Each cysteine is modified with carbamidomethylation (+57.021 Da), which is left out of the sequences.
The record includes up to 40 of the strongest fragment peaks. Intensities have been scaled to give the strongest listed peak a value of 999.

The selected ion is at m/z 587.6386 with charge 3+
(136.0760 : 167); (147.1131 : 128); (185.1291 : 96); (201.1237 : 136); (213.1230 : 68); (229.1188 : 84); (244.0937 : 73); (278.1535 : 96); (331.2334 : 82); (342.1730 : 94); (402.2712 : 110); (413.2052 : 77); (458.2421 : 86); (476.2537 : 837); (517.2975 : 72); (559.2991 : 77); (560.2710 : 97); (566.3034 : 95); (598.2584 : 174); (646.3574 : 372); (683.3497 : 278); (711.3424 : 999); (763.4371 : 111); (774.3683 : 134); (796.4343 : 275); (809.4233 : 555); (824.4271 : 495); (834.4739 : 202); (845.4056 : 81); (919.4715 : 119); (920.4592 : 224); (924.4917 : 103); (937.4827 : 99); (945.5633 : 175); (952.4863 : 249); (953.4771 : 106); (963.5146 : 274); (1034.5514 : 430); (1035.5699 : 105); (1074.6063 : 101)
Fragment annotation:
y1 +K: 147.1131
y2 +M: 278.1535
y4 +PT: 476.2537
y6 +GI: 646.3574
y7 +Y: 809.4233
y8 +Q: 937.4827
b6: 598.2584
b7 +L: 711.3424
b8 +L: 824.4271
b9 +Q: 952.4863
y4-H2O: 458.2421
y8-H2O: 919.4715
y8-NH3: 920.4592
b13-NH3(2+): 683.3497
a8: 796.4343
a9: 924.4917
Y immonium: 136.0760
Peptide candidates:
1. N[+0.9840]DRPGGLLQYGIPTMK: high, 90%
Modifications: deamidation on N1
Formula: C77H125N21O24S
Mass error: +0.7 ppm
Intensity explained: 65%
Cleavages seen: 8 of 15
Observed mass: 1759.894 Da
Order not fixed by the main ion series: N1-G6, G11-I12, P13-T14

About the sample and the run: Species in the dataset: Spodoptera frugiperda and Trichoplusia ni. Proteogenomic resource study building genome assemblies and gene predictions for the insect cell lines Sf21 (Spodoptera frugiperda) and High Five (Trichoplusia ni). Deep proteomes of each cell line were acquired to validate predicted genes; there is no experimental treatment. Sample conditions: strain: High Five; material: cells; extract: tryptic peptides, high pH reversed-phase prefractionated; method: MaxQuant Andromeda peak list, HCD FTMS. The digest was prepared with trypsin. Fragments with a clear isotope pattern were recalculated as singly charged ions.